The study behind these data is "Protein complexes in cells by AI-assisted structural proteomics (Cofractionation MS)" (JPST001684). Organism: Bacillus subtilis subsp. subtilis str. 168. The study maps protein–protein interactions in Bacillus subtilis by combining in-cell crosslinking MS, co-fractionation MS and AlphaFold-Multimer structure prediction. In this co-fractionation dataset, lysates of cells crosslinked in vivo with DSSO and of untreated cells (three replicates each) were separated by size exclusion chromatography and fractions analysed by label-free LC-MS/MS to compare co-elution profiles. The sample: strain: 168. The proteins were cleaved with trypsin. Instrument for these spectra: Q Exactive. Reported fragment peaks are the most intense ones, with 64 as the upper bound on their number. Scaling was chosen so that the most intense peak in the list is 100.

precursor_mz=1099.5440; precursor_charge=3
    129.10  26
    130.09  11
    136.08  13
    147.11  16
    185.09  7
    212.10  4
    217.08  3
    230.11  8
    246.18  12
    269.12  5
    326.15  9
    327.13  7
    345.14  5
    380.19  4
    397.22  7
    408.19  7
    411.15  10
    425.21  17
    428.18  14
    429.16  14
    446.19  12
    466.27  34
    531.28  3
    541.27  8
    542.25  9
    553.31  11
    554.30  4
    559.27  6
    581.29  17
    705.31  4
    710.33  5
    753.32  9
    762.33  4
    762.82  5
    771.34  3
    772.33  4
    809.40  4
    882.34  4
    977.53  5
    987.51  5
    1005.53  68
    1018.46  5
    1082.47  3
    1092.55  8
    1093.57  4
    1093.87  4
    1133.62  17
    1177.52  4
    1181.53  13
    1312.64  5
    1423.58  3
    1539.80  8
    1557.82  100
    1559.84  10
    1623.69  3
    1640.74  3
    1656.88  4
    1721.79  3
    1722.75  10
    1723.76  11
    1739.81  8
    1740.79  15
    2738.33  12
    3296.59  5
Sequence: QTDTIYFTSHMDTVVPGNGVKPVVEN(+0.98)GYVK, 99%
Chemical formula: C147H226N36O48S
Theoretical neutral mass: 3295.6071 Da
Error: +0.9 ppm
From protein: Uncharacterized protein YqjE (yqjE, P54542)
Residues: 67-96
Organism: Bacillus subtilis
Order not fixed by the main ion series: Q1-T2, Y6-T13, P16-V20, P22-V23, G27-Y28
Interpreted peaks: y15 = 1557.82, y9 = 1005.53, y4 = 466.27, y1-18 = 129.10, y10 = 1133.62, y5 = 581.29, int. PGNGV = 425.21, y1 = 147.11, b4-18 = 428.18, b4-17 = 429.16, imm. Y = 136.08, b4 = 446.19, y25 = 2738.33, y2 = 246.18, b15-17 13C = 1723.76, y1-17 = 130.09, int. PGNGVK = 553.31, b15-17 = 1722.75, int. TSH = 326.15, b5-17 = 542.25, b5-18 = 541.27, b15 = 1739.81, y15-18 = 1539.80, b2 = 230.11, b3-18 = 327.13, b5 = 559.27, b13-17^2 = 762.82, b3 = 345.14, y6 = 710.33, int. PGN = 269.12, y9-18 = 987.51, y7 = 809.40, b6-17 = 705.31, b2-18 = 212.10, b13-18^2 = 762.33, y16 = 1656.88, b10-17 = 1177.52, precursor-17^3 = 1093.87, int. TD = 217.08, a5 = 531.28, b14 = 1640.74, b15-18 = 1721.79, b14-17 = 1623.69, b12-17 = 1423.58, b13^2 = 771.34